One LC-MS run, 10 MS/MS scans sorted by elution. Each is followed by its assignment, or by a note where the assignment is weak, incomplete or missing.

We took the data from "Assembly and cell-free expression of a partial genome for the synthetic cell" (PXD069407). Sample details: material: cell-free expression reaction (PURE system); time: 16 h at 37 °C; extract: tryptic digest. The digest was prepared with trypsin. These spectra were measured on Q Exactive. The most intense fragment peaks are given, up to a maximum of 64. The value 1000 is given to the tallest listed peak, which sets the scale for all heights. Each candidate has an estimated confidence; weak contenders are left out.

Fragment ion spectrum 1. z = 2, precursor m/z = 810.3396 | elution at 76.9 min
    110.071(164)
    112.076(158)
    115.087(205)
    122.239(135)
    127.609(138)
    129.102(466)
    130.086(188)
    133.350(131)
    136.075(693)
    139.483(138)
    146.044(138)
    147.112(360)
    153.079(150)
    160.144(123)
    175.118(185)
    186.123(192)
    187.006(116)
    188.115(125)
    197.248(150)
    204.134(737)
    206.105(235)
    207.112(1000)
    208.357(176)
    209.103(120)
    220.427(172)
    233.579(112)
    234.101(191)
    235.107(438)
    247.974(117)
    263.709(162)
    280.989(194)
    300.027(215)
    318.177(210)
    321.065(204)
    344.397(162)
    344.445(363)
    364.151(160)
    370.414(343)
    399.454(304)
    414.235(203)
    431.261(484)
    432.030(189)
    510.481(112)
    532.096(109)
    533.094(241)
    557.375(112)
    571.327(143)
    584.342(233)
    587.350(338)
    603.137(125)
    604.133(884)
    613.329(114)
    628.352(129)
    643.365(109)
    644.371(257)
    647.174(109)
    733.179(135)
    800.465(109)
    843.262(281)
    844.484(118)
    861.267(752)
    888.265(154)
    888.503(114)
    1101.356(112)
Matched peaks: y1 +K at 147.112; y2 +G at 204.134; y3 +N at 318.177; y4 +I at 431.261; y6 +GV at 587.350; y9 +TVT at 888.503; b2 +AY at 235.107; b3 +E at 364.151; b4 +D[Cation:Fe] at 532.096; y1-H2O at 129.102; y1-NH3 at 130.086; y2-H2O at 186.123; y4-NH3 at 414.235; a2 at 207.112; Imm-Y at 136.075
Best candidate: AYEDAETVTGVINGK with an iron(III) ion in place of three protons (+52.911 Da); the site is not settled
Match confidence: 90%
Also possible: none
Observed mass: 1618.665 Da

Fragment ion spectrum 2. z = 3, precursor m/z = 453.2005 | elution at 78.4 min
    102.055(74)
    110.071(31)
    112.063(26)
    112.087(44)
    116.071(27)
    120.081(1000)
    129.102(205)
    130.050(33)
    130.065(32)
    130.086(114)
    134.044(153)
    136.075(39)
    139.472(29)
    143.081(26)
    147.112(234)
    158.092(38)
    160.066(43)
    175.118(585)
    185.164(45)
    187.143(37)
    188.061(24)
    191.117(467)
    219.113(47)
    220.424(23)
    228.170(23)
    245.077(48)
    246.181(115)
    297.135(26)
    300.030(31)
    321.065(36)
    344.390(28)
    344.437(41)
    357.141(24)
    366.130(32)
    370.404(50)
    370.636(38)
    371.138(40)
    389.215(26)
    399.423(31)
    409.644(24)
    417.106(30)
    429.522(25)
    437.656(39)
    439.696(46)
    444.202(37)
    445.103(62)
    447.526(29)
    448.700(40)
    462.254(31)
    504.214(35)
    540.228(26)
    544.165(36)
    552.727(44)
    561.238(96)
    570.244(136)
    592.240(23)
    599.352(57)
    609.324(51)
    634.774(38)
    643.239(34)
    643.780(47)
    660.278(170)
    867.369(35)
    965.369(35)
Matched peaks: y1 +R at 175.118; y3 +VD at 389.215; y5 +PI at 599.352; y9^2 at 570.244; y10^2 +F at 643.780; y10^3 at 429.522; b2 +AF at 219.113; y1-NH3 at 158.092; y8-H2O^2 at 504.214; y9-H2O^2 at 561.238; y10-H2O^2 at 634.774; a2 at 191.117; parent-NH3^3 at 447.526; Imm-R-NH3 at 112.087; Imm-F at 120.081
Best candidate: AFNEMQPIVDR plus a calcium ion in place of two protons (+37.947 Da), site not determined
Match confidence: 90%
Also possible: none
Observed mass: 1356.580 Da

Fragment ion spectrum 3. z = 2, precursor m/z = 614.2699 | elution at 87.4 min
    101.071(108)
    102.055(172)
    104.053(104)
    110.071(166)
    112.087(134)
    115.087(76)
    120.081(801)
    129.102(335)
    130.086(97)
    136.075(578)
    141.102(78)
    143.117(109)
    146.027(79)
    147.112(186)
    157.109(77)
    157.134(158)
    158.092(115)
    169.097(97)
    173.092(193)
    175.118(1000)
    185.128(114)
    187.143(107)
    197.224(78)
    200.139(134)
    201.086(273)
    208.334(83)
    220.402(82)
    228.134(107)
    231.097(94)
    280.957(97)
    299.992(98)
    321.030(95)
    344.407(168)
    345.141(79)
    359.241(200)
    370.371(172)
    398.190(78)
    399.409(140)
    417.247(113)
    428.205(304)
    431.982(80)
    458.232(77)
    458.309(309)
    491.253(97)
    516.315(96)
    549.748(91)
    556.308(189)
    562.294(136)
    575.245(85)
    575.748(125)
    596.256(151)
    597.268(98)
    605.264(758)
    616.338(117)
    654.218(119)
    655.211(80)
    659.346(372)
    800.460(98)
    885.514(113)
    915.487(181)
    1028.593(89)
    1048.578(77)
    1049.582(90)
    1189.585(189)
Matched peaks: y1 +R at 175.118; y3 +AL at 359.241; y4 +V at 458.309; y9^2 at 549.748; b5 at 655.211; y1-H2O at 157.109; y1-NH3 at 158.092; y5-NH3 at 556.308; a1 at 102.055; parent-H2O^2 at 605.264; Imm-R-NH3 at 112.087; Imm-F at 120.081
Best candidate: ENEPFDVALR with a calcium ion in place of two protons (+37.947 Da); the site is not settled
Match confidence: 90%
Also possible: none
Observed mass: 1226.525 Da

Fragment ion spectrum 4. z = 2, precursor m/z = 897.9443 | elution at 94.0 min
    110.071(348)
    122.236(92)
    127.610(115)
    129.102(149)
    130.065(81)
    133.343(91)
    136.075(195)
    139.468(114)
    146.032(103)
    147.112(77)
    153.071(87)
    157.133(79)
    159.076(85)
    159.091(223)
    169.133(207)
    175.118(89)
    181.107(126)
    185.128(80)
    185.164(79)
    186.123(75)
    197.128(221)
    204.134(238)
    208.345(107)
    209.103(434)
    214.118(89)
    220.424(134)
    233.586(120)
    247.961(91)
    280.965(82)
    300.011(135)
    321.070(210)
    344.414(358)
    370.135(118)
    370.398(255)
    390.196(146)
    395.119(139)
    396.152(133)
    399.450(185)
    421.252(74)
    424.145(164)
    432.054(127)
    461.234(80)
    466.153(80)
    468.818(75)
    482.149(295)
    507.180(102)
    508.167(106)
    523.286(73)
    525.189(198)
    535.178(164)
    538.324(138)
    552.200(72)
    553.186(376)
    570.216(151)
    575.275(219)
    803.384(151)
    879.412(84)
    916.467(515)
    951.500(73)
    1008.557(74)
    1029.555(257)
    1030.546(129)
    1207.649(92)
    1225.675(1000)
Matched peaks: y1 +K at 147.112; y2 +G at 204.134; y4 +DA at 390.196; y5 +A at 461.234; y6 +N at 575.275; y8 +DI at 803.384; y9 +L at 916.467; y10 +I at 1029.555; y12 +PV at 1225.675; b2 +AS at 159.076; b6 at 570.216; b9 +PVI at 879.412; y1-H2O at 129.102; y2-H2O at 186.123; y12-H2O at 1207.649; b5-NH3 at 424.145; b6-H2O at 552.200; b6-NH3 at 553.186; SN[Ammonia-loss]QG internal at 370.135; PVILD internal at 538.324
Best candidate: ASN[Ammonia-loss]QGEPVILDINADAGK
Match confidence: 65%
Also possible: ASNQ[Ammonia-loss]GEPVILDINADAGK (5%)
Observed mass: 1793.874 Da

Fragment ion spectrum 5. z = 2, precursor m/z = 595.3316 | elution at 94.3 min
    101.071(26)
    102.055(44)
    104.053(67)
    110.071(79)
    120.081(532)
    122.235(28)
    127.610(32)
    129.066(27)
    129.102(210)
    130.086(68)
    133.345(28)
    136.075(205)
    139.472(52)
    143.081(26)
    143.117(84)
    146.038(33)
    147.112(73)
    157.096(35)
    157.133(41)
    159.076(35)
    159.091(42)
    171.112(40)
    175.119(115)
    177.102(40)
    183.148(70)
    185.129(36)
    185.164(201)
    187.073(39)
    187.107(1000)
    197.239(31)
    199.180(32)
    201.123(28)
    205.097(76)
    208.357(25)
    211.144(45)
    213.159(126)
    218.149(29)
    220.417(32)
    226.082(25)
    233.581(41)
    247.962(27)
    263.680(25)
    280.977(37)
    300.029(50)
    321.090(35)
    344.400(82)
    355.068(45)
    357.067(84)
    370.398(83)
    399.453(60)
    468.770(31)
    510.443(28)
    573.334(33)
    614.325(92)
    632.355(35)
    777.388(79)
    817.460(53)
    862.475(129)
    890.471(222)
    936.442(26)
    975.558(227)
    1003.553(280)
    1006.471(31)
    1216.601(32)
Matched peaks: y2 +PA at 187.107; b5 at 614.325; b6 +Y at 777.388; b7 +I at 890.471; b8 +L at 1003.553; a7 at 862.475; a8 at 975.558; Imm-E at 102.055; Imm-Y at 136.075
Best candidate: RTENLYILPA
Match confidence: 45%
Also possible: none
Observed mass: 1188.649 Da

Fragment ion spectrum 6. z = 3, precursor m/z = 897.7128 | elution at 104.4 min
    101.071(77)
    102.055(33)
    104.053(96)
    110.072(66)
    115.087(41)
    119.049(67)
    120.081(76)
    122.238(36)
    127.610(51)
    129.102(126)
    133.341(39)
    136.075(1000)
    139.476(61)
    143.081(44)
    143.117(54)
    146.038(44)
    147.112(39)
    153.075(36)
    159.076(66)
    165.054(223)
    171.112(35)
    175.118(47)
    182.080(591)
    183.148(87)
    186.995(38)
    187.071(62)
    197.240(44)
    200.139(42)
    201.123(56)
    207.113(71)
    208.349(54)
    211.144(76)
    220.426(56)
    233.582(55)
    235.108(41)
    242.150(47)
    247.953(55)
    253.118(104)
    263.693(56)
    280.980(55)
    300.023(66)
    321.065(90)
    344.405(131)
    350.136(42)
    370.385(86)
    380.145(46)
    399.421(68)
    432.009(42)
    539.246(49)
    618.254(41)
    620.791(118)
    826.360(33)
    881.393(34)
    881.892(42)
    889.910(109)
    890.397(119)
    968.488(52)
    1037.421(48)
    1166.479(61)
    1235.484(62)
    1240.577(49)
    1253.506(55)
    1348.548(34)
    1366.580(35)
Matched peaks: y1 +Y at 182.080; y2 +A at 253.118; y5 +MYA at 618.254; b2 +DA at 187.071; b3 +Y at 350.136; b9 at 1037.421; b10 +E at 1166.479; b11 +S at 1253.506; b12 +L at 1366.580; y2-H2O at 235.108; b11-H2O at 1235.484; a2 at 159.076; AA-CO internal at 115.087; AA internal at 143.081; SL internal at 201.123; LQ internal at 242.150; TYD internal at 380.145; Imm-Q at 101.071; Imm-E at 102.055; Imm-M at 104.053; Imm-H at 110.072; Imm-F at 120.081; Imm-Y at 136.075
Best candidate: DAYSFHTSQESLQETYDAMYAAY
Match confidence: 90%
Also possible: none
PTMs: none
Theoretical neutral mass: 2690.1119 Da
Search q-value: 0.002
Observed mass: 2690.117 Da
Order not shown by the fragments: D1-A2, S4-Q9, Q13-A18, M19-A21

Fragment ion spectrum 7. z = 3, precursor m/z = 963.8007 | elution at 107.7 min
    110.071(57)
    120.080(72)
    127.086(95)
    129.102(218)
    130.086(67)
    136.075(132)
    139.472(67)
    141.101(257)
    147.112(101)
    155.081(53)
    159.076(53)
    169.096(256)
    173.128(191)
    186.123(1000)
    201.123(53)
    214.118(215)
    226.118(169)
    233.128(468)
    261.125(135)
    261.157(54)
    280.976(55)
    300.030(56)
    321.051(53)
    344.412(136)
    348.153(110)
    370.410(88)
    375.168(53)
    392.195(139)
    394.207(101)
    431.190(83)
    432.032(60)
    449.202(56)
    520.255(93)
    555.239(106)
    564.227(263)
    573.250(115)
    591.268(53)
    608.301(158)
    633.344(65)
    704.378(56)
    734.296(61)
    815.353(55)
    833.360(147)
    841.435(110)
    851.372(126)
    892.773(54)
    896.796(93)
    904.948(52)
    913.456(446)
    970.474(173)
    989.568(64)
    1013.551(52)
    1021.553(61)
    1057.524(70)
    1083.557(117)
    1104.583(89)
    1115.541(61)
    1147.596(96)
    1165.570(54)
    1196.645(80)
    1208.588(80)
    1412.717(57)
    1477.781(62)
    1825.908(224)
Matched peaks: none
Best candidate: unknown
Observed mass: 2888.380 Da

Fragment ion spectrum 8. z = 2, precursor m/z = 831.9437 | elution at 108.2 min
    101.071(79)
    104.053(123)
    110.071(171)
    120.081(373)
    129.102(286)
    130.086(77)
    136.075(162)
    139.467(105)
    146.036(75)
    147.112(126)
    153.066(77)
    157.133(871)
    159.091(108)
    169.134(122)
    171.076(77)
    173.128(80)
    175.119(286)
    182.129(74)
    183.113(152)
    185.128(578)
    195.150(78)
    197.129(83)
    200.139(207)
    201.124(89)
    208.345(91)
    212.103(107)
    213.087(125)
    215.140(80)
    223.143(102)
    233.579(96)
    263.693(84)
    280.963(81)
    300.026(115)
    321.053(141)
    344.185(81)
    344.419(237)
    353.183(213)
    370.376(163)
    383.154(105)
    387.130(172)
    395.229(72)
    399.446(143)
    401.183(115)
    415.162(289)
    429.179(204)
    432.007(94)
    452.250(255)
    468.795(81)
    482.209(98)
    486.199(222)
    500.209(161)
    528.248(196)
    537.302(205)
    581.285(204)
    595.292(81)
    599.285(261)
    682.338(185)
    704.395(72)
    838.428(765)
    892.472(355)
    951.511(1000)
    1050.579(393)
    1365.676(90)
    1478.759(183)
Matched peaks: y1 +K at 147.112; y4 +GFT at 452.250; y5 +E at 581.285; y6 +T at 682.338; y8 +GV at 838.428; y9 +I at 951.511; y10 +V at 1050.579; y13 +N[Ammonia-loss]SM at 1365.676; y14 +L at 1478.759; b2 +AL at 185.128; b4 +LN[Ammonia-loss] at 395.229; y1-H2O at 129.102; y1-NH3 at 130.086; b6-H2O at 595.292; a2 at 157.133; VT-CO internal at 173.128; VT-H2O internal at 183.113; VT internal at 201.124; N[Ammonia-loss]SMV internal at 415.162; LN[Ammonia-loss]SM internal at 429.179; Imm-M at 104.053; Imm-F at 120.081
Best candidate: ALLN[Ammonia-loss]SMVIGVTEGFTK
Match confidence: 65%
Also possible: none
Observed mass: 1661.873 Da

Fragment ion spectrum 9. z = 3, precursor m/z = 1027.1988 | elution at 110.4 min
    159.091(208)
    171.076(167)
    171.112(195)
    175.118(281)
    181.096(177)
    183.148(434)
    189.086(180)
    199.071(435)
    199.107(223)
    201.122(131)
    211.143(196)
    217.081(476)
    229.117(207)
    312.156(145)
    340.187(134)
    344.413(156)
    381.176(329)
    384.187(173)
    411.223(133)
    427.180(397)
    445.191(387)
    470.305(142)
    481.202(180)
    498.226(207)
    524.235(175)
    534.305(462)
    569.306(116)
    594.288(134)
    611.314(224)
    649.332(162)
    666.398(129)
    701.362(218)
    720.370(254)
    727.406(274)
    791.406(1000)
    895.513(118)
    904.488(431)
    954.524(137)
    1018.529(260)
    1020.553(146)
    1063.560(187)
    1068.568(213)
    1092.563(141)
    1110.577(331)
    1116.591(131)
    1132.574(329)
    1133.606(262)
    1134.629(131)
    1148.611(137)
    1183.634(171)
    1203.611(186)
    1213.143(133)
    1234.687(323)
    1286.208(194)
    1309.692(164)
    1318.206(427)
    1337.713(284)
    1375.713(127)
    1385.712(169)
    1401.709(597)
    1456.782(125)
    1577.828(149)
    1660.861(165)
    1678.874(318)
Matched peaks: y1 +R at 175.118; y4 +LM[Oxidation]V at 534.305; y5 +D at 649.332; y6 +A at 720.370; y7 +A at 791.406; y8 +I at 904.488; y9 +N at 1018.529; y10 +N at 1132.574; y11 +A at 1203.611; y13 +PT at 1401.709; y13^2 at 701.362; y19^2 at 1063.560; y21^2 +AV at 1148.611; y22^2 +E at 1213.143; y24^2 +PI at 1318.206; y25^2 +D at 1375.713; b2 +ES at 217.081; b4 +ID at 445.191; b10 at 1110.577; b14 at 1577.828; b15 +T at 1678.874; y4-CH4SO at 470.305; y7-CH4SO at 727.406; y13-CH4SO at 1337.713; y24-CH4SO^2 at 1286.208; y24-NH3^2 at 1309.692; b2-H2O at 199.071; b3-H2O at 312.156; b4-H2O at 427.180; b5-H2O at 524.235; b10-H2O at 1092.563; b15-H2O at 1660.861; a2 at 189.086; AV internal at 171.112; TP-H2O internal at 181.096; PI-CO internal at 183.148; TP internal at 199.107; SI internal at 201.122; PI internal at 211.143; ID internal at 229.117; PIE internal at 340.187; PTAN internal at 384.187; PIEA internal at 411.223; PTANN internal at 498.226; PAWLT internal at 569.306; PTANNI internal at 611.314; Imm-W at 159.091
Best candidate: ESIDPIEAVRPAWLTPTANNIAADLM[Oxidation]VR
Match confidence: 75%
Also possible: none
Observed mass: 3078.575 Da

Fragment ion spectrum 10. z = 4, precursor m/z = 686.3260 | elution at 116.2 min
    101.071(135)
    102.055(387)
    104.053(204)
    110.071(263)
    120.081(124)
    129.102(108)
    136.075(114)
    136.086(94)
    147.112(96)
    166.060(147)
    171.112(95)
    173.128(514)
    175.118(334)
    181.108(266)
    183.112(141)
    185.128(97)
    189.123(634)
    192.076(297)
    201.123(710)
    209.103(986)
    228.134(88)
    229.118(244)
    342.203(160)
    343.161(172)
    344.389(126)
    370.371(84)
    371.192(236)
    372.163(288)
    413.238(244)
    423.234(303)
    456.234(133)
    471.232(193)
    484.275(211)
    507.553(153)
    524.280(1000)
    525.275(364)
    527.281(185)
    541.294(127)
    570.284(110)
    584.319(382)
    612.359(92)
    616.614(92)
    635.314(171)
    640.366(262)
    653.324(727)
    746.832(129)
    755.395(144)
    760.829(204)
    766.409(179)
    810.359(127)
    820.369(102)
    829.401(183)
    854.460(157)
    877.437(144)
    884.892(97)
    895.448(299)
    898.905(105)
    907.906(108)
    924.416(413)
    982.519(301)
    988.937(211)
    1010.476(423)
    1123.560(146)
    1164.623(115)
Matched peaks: y1 +R at 175.118; y3 +TF at 423.234; y4 +T at 524.280; y5 +E at 653.324; y6 +L at 766.409; y7 +E at 895.448; y8 +D at 1010.476; y9 +I at 1123.560; y15^2 at 907.906; b2 +AH at 209.103; b3 +Y at 372.163; b4 +V at 471.232; b5 +L at 584.319; b7 +MN at 829.401; b13^2 at 760.829; b14^2 +V at 810.359; b16^2 +ID at 924.416; b17^2 +E at 988.937; y5-H2O at 635.314; y7-H2O at 877.437; y15-H2O^2 at 898.905; a2 at 181.108; VE-CO internal at 201.123; VE internal at 229.118; NVE internal at 343.161; Imm-Q at 101.071; Imm-E at 102.055; Imm-M at 104.053; Imm-H at 110.071; Imm-F at 120.081; Imm-Y at 136.075
Best candidate: AHYVLMNVEAPQEVIDELETTFR + a potassium ion in place of a proton (+37.956 Da) (site open)
Match confidence: 90%
Also possible: none
Observed mass: 2741.275 Da